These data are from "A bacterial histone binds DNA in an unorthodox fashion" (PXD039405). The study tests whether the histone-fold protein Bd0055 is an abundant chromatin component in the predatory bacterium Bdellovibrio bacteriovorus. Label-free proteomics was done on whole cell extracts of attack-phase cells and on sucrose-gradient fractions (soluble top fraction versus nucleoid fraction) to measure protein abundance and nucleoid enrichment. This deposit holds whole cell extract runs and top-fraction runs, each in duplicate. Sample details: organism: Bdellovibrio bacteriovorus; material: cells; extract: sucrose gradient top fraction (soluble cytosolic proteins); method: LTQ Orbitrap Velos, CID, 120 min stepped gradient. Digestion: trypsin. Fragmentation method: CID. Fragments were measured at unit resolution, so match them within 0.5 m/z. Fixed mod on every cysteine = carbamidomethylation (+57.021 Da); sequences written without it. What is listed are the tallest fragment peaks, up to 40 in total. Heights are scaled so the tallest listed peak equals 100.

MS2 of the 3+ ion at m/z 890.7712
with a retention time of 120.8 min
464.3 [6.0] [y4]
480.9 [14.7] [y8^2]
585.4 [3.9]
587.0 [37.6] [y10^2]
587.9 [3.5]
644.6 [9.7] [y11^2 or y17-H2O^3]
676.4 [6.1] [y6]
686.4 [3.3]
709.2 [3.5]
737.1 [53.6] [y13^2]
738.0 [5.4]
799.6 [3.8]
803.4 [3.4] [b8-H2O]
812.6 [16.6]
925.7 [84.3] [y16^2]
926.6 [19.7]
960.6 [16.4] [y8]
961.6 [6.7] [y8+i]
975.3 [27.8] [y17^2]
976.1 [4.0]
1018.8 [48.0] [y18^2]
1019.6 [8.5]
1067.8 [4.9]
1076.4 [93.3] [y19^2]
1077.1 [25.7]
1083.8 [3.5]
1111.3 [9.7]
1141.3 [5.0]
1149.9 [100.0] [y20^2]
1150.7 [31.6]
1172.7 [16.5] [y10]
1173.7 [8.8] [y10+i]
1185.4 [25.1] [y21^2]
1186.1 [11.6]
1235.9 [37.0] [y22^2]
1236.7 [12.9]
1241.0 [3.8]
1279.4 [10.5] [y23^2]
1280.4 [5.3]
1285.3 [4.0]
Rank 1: LSTAFDSVTLYGQDPDQRPDIFGK (0.99)
Monoisotopic mass: 2669.2973 Da | Error: -2.1 ppm | Explained intensity: 76% | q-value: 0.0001 | Protein: Fused isobutyryl-CoA mutase (icmF, A0A162G9V9) | Residues: 607-630 | Species: Bdellovibrio bacteriovorus | Measured neutral mass: 2669.292 Da | Order not fixed by the main ion series: T9-Y11, G12-D14, P15-D16, Q17-R18, P19-D20, I21-K24